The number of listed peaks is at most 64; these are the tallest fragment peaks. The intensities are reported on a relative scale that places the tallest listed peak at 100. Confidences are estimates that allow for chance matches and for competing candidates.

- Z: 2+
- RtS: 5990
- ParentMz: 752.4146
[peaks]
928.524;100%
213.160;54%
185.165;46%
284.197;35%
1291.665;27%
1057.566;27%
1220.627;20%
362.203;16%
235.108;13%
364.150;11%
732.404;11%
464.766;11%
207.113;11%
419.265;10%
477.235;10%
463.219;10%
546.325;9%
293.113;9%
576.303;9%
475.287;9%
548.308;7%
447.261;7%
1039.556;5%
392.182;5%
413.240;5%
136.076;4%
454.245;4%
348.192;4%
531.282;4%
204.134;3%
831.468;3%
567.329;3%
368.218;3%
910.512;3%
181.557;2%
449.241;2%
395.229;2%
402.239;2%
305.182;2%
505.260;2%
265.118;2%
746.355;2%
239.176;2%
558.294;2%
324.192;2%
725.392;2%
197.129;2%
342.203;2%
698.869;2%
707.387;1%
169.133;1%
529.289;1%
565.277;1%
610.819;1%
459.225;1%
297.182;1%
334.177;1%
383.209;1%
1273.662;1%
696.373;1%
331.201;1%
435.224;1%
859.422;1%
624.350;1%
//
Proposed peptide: VLAMRQAWTKSGR
Match confidence: 85%
Modified residues: none; Molecular formula: C65H110N22O17S; Calculated monoisotopic mass: 1502.8140 Da; Mass error: +0.4 ppm; Share of listed intensity explained: 42%; Cleavages seen: 4 of 12; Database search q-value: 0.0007
Assigned peaks:
- 447.26: y4
- 548.31: y5 +T
- 1220.63: y10
- 610.82: y10^2
- 1291.67: y11 +A
- 213.16: b2 +VL
- 284.20: b3 +A
- 1057.57: b9
- 529.29: b9^2
- 531.28: y5-NH3
- 1273.66: y11-H2O
- 1039.56: b9-H2O
- 185.17: a2

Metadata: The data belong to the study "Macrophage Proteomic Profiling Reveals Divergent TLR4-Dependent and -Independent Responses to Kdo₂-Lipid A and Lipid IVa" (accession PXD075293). Source species: Mus musculus. Sample details: strain: immortalized bone-marrow-derived macrophages (iBMDM); material: cells; genotype: wild type; treatment: Pam3CSK4 priming then transfected Kdo2-lipid A (double stimulation); time: 6 h priming then 24 h transfection. The sample was digested using trypsin. Tandem mass spectra were obtained on LTQ Orbitrap Elite by means of HCD fragmentation.